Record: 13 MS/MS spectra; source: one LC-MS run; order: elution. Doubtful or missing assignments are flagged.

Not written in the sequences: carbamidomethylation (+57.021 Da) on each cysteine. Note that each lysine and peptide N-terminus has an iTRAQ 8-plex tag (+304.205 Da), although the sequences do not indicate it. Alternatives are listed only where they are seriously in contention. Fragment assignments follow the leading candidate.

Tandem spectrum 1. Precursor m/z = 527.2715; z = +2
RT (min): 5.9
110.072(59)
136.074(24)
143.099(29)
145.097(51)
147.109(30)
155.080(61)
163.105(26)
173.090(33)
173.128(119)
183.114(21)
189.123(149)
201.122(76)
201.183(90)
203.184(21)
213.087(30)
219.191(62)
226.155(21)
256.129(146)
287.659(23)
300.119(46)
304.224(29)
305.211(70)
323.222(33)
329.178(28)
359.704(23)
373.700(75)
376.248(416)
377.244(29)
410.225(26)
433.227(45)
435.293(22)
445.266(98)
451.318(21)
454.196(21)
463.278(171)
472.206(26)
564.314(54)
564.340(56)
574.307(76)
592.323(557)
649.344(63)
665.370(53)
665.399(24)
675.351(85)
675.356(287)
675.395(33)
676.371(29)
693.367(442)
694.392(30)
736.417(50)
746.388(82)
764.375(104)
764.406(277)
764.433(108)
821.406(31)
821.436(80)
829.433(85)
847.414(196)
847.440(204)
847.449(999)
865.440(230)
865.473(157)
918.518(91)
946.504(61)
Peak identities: no ion series assigned
Peptide: no peptide assigned

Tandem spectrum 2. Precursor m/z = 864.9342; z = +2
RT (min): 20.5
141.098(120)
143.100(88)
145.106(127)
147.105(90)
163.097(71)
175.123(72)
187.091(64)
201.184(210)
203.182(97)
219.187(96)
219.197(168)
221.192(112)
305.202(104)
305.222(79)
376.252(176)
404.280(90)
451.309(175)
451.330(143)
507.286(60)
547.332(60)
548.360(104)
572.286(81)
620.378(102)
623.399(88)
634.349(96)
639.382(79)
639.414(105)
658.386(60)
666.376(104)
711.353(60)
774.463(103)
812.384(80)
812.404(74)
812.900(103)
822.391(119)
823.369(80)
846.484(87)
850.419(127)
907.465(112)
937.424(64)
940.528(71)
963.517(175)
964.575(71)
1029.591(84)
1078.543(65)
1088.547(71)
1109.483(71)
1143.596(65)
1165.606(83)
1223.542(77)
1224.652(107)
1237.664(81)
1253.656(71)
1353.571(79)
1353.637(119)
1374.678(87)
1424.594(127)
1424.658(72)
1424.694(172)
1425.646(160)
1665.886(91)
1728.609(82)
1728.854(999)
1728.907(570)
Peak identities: no ion series assigned
Peptide: unidentified

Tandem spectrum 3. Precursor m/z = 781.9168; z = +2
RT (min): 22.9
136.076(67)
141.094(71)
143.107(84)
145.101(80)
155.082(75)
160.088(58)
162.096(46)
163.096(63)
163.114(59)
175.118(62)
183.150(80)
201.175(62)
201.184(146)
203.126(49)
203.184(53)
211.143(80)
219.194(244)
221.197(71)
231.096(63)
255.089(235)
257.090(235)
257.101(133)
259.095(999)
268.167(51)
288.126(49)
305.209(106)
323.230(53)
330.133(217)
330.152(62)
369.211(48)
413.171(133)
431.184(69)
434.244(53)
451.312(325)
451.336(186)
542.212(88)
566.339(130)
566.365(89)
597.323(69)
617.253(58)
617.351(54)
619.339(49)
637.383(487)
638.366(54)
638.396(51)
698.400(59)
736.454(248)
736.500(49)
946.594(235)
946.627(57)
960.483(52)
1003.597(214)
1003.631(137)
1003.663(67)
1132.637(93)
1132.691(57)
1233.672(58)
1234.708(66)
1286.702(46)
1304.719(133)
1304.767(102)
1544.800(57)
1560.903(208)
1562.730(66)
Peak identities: no ion series assigned
Peptide: no peptide assigned

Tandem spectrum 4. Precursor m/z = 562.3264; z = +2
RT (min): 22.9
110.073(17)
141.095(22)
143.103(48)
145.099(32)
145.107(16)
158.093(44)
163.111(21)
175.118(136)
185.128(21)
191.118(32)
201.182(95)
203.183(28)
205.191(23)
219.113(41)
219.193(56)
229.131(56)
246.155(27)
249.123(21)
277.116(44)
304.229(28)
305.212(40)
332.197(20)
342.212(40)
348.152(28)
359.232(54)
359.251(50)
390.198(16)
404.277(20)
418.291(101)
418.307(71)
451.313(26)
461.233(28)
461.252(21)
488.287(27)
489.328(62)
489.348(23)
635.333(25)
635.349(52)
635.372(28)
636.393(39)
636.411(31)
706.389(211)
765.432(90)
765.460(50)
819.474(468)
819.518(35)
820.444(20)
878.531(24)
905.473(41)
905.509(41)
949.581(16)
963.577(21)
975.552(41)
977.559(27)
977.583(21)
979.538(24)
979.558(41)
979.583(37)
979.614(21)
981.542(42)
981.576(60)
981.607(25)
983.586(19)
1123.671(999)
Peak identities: y1 = 175.118 | y2 = 246.155 | y4 = 488.287 | b1 = 418.291 | b2 = 489.328 | y1-17 = 158.093 | y2-17 = 229.131 | y3-17 = 342.212 | intact tag = 305.212
Peptide: IAM[Oxidation]ELAR
Probability: 35%
Next best: LAM[Oxidation]ELAR 35%

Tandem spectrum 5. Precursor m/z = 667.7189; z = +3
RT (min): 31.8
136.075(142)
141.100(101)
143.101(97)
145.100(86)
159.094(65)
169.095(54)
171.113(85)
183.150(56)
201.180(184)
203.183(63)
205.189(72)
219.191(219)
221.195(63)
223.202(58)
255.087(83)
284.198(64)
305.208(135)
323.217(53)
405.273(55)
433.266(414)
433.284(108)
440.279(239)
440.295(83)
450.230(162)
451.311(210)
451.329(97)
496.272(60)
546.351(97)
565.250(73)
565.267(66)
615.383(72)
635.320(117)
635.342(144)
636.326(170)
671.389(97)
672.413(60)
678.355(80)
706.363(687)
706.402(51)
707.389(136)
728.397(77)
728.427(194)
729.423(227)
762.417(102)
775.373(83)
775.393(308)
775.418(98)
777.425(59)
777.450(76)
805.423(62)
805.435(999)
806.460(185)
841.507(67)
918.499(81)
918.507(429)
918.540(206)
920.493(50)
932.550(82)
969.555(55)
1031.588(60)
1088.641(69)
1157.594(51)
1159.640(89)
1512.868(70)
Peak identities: no ion series assigned
Peptide: not identified

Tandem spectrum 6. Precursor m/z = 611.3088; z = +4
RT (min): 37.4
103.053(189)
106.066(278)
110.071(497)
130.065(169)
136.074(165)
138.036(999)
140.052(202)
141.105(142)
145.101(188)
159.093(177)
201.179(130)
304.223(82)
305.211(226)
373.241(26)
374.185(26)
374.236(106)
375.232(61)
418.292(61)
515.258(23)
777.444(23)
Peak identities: no ion series assigned
Peptide: no peptide assigned

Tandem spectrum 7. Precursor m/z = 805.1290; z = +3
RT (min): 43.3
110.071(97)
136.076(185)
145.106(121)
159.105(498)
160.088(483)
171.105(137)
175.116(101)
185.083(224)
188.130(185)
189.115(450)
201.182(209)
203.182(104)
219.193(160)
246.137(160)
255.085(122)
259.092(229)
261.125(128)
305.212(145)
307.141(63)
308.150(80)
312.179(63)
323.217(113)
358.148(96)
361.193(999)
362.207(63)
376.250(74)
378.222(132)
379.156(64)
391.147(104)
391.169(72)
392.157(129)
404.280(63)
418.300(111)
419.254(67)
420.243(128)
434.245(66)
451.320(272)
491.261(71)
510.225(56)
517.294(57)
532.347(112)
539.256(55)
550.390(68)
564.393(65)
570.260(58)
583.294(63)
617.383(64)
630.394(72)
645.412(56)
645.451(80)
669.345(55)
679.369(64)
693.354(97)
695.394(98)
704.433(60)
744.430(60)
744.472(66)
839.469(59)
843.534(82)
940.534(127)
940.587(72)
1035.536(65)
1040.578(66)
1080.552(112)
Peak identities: no ion series assigned
Peptide: no reliable match

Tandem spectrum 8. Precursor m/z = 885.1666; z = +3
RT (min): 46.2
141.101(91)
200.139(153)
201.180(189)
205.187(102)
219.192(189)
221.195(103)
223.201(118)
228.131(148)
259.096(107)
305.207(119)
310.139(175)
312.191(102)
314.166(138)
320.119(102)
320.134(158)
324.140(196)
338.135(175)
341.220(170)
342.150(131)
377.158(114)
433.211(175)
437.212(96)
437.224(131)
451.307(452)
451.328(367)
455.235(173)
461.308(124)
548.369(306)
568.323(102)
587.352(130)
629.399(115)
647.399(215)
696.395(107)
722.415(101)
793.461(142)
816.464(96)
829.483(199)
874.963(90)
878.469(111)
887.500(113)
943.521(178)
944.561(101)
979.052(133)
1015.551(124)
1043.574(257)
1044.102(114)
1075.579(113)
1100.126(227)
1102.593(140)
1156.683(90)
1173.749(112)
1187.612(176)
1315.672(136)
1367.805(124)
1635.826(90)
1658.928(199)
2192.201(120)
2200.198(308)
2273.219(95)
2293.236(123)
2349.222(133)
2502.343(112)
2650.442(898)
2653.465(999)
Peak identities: no ion series assigned
Peptide: unassigned

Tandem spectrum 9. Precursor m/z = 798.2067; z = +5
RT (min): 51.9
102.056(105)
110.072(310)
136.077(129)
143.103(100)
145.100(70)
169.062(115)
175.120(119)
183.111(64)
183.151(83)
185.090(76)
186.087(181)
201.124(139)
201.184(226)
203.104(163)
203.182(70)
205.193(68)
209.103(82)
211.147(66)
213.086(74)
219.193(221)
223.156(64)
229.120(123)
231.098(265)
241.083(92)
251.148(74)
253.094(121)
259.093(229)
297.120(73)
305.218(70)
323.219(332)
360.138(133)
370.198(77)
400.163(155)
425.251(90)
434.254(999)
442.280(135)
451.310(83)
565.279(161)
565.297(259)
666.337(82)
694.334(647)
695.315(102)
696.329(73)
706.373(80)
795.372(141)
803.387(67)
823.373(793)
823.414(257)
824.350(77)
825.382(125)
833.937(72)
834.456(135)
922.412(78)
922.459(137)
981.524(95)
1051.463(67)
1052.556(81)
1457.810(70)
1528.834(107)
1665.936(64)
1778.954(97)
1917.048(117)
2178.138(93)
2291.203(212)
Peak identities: no ion series assigned
Peptide: unassigned

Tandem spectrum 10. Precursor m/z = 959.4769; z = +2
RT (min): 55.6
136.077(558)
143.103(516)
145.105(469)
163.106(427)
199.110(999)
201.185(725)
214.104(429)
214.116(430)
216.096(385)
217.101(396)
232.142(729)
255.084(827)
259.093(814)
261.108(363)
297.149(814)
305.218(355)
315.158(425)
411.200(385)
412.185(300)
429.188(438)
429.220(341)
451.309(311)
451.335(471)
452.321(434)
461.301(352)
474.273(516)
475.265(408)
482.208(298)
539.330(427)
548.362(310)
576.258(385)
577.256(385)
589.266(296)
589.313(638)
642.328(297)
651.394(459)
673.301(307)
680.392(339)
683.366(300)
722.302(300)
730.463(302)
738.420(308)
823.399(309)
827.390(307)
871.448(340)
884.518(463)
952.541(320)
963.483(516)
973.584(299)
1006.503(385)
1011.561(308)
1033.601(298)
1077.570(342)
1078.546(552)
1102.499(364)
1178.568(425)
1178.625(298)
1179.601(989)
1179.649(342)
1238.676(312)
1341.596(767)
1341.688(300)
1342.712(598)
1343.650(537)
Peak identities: no ion series assigned
Peptide: no confident match

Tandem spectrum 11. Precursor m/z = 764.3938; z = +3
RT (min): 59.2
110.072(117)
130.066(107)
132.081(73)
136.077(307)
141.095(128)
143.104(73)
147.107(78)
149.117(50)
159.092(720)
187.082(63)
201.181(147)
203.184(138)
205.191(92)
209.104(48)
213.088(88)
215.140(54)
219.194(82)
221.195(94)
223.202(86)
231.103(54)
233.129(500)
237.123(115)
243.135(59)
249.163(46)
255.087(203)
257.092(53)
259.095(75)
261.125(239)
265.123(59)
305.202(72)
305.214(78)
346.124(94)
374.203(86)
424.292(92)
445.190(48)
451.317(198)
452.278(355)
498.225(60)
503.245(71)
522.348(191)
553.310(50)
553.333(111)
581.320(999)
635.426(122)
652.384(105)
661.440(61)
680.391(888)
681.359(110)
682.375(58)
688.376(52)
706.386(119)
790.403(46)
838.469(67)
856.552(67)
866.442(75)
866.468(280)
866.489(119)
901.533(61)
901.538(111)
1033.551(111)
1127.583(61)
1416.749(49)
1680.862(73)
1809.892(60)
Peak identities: no ion series assigned
Peptide: unidentified

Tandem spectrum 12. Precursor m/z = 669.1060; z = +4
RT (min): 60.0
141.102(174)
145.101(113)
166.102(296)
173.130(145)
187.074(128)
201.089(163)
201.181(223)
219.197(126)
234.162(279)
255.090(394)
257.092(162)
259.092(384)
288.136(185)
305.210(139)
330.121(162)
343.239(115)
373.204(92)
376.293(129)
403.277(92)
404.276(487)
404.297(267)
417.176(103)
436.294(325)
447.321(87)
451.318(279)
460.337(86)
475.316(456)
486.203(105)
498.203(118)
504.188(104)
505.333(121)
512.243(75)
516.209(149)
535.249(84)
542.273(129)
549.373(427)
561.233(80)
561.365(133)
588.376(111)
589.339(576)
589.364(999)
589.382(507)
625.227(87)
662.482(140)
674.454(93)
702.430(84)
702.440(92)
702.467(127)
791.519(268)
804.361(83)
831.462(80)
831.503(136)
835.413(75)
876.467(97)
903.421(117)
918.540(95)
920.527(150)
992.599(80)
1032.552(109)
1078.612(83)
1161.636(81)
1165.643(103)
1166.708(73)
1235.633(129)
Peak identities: no ion series assigned
Peptide: none found

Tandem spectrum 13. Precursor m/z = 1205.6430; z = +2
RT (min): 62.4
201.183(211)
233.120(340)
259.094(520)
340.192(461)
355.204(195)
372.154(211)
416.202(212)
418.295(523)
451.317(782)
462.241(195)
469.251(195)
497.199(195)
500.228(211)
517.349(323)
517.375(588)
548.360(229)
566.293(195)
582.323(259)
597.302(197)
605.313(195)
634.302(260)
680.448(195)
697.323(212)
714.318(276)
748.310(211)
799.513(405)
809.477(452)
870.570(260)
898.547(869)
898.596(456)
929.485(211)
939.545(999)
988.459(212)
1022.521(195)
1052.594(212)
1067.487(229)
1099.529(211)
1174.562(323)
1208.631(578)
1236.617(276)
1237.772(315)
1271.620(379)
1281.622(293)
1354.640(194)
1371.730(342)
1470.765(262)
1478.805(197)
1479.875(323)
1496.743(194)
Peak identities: no ion series assigned
Peptide: no confident match

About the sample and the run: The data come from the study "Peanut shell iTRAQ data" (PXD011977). The sample derives from Arachis hypogaea. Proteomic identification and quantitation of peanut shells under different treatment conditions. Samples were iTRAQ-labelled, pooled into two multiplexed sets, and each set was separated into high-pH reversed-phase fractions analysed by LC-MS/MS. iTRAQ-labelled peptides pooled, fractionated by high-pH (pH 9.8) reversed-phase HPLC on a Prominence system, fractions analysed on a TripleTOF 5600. Sample details: run type: fraction series; material: shell; extract: high-pH reversed-phase peptide fraction; itraq channels: mixed treatment conditions. Cleaved with trypsin. What were the spectra measured on? TripleTOF 5600.